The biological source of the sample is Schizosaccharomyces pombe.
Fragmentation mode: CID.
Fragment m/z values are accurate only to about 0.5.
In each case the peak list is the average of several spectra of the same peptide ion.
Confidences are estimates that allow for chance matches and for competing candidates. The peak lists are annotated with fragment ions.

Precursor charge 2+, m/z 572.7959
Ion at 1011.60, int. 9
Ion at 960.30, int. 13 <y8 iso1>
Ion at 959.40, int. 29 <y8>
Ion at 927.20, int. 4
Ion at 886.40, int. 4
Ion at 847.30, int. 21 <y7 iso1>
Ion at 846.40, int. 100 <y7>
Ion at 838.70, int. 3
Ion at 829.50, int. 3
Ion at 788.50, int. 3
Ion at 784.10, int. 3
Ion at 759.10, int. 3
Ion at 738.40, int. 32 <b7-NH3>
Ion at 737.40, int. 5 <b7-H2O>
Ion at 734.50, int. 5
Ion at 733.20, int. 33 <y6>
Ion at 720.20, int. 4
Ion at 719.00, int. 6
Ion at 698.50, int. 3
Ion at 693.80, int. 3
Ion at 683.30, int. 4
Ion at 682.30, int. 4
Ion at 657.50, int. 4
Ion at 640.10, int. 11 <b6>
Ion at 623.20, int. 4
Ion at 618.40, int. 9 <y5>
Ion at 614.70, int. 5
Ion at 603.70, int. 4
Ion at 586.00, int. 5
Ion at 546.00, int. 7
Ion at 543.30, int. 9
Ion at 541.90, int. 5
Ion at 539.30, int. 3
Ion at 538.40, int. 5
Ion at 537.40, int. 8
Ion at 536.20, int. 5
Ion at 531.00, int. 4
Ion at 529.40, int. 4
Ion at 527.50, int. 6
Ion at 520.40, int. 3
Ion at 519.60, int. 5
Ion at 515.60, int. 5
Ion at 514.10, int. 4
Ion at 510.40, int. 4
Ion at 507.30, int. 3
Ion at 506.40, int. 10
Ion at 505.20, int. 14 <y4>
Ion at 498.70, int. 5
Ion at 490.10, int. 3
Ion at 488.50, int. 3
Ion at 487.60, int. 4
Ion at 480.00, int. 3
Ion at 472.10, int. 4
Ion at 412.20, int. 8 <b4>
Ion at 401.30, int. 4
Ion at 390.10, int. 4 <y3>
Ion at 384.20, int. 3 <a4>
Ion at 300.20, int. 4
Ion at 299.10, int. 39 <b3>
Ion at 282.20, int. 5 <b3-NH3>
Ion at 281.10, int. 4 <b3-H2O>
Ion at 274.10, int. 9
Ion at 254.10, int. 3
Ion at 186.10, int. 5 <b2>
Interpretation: NAILDIDENK (secure, 99%)
Mods: none
Molecular formula: C48H81N13O19
Theoretical neutral mass: 1143.5772 Da
Explained intensity: 61%
Bonds covered: 6 of 9
Organism: Schizosaccharomyces pombe
Order not fixed by the main ion series: N1-A2, E8-K10